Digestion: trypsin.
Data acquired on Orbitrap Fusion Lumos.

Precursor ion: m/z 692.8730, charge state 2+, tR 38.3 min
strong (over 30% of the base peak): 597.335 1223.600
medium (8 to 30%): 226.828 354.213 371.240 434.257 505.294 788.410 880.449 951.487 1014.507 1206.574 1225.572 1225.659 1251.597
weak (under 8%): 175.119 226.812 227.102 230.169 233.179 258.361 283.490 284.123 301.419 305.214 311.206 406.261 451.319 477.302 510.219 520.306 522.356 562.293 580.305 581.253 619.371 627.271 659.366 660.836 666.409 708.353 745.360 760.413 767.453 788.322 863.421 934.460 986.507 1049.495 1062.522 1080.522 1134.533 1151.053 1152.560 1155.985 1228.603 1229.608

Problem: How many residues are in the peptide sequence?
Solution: It has 10 residues.

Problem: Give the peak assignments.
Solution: 175.119 y1, 227.102 internal Q[Deamidated]P, 284.123 internal PGQ[Deamidated], 305.214 cleaved tag, 354.213 y3-NH3, 371.240 y3, 406.261 a1, 434.257 b1, 477.302 a2, 505.294 b2, 510.219 internal PGQ[Deamidated]PE, 580.305 y5-NH3, 597.335 y5, 659.366 b4, 760.413 a5, 788.410 b5, 863.421 y8-NH3, 880.449 y8, 934.460 y9-NH3, 951.487 y9, 986.507 a7, 1014.507 b7

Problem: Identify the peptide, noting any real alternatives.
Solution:
  [TMTpro]-EAPGQ[Deamidated]PEPVR (prob. 99%)

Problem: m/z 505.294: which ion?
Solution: The annotation at m/z 505.294 is b2, which stands for the first 2 residues (EA), charge 1+.

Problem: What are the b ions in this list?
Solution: b1, b2, b4, b5 and b7.

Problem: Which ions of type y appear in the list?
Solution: y1, y3, y5, y8 and y9.